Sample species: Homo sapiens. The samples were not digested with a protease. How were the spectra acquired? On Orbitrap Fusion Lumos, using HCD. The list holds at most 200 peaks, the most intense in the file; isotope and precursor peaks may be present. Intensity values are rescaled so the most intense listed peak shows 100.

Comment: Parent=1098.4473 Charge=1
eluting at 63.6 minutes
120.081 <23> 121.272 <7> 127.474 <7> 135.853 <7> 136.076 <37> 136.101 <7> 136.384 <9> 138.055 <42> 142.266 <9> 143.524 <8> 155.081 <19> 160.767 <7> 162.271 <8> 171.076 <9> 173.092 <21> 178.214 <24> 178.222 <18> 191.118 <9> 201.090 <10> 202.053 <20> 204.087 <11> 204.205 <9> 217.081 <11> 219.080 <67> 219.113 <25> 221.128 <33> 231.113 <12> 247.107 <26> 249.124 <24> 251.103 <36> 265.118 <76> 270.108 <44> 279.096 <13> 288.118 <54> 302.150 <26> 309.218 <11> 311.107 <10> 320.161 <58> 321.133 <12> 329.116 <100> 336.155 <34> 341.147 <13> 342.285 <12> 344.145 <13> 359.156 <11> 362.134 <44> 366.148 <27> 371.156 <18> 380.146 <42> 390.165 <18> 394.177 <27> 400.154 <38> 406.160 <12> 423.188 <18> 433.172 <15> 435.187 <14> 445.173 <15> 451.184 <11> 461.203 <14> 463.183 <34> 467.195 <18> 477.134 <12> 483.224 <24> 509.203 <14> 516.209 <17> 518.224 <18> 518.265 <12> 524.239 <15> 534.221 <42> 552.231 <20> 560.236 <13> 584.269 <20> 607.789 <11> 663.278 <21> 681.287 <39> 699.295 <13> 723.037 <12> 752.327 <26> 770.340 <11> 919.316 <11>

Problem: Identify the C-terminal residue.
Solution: Y (tyrosine).

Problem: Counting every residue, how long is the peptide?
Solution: The peptide has 9 residues.

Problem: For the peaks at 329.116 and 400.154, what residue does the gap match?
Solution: It works out to 71.038, which fits alanine (A) (residue mass 71.037).

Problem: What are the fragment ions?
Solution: [(329.116, "y2"), (400.154, "y3"), (173.092, "b2"), (288.118, "b3"), (451.184, "b4"), (552.231, "b5"), (699.295, "b6"), (770.340, "b7"), (265.118, "y2-CH4SO"), (311.107, "y2-H2O"), (336.155, "y3-CH4SO"), (483.224, "y4-CH4SO"), (584.269, "y5-CH4SO"), (433.172, "b4-H2O"), (534.221, "b5-H2O"), (681.287, "b6-H2O"), (752.327, "b7-H2O"), (423.188, "a4"), (524.239, "a5"), (302.150, "internal TFA-H2O"), (320.161, "internal TFA"), (362.134, "internal TDY-H2O"), (366.148, "internal FAM(+15.99)"), (380.146, "internal TDY"), (467.195, "internal TFAM(+15.99)"), (120.081, "Imm-F"), (136.076, "Imm-Y")]

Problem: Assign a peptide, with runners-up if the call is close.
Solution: ATDYTFAM(+15.99)Y
Posterior probability: 99%

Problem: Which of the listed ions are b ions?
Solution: b2, b3, b4, b5, b6 and b7.

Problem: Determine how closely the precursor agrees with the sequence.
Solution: The calculated m/z is 1098.4448, so the error is +2.2 ppm.

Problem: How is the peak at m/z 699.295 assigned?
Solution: For m/z 699.295, the assignment is b6: the first 6 residues (ATDYTF), charge 1+.

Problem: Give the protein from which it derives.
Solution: G1/S-specific cyclin-D3 (CCND3, P30281), residues 190 to 198.